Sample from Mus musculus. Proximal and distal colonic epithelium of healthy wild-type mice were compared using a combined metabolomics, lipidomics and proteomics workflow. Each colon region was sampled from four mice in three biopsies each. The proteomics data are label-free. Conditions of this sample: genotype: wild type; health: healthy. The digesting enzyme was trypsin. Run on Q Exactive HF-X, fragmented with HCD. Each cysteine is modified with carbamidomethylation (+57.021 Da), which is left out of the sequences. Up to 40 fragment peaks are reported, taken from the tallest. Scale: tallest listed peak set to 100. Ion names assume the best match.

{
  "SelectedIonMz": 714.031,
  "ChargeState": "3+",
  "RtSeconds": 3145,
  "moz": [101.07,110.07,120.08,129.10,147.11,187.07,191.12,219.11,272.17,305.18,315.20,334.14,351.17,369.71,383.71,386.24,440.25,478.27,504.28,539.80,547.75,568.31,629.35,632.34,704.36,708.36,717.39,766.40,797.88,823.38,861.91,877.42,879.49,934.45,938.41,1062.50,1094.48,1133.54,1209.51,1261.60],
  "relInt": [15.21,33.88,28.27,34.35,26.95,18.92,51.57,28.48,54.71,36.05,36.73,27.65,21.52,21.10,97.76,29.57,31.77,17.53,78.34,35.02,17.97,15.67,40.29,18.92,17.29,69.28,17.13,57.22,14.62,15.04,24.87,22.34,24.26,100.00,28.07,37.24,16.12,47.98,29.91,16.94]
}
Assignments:
147.11 y1
305.18 y3
717.39 y7
877.42 y8
1062.50 y10
1133.54 y11
1261.60 y12
629.35 b5
766.40 b6
383.71 b6 2+
879.49 b7
440.25 b7 2+
504.28 b8 2+
539.80 b9 2+
568.31 b10 2+
632.34 b11 2+
797.88 b14 2+
861.91 b15 2+
129.10 y1-H2O
708.36 precursor-NH3 3+
101.07 Imm-Q
110.07 Imm-H
Putative peptide: MREIVHIQAGQCGNQIGTK (99%)
Mods: only the fixed ones
Formula: C88H150N30O28S2
Intensity explained: 59%
Further peaks fit a co-eluting peptide: AFDCPETEYPAK (2+), giving b2 219.11, y3 315.20, b3 334.14, y4 478.27, y8 934.45, y9 1094.48, y10 1209.51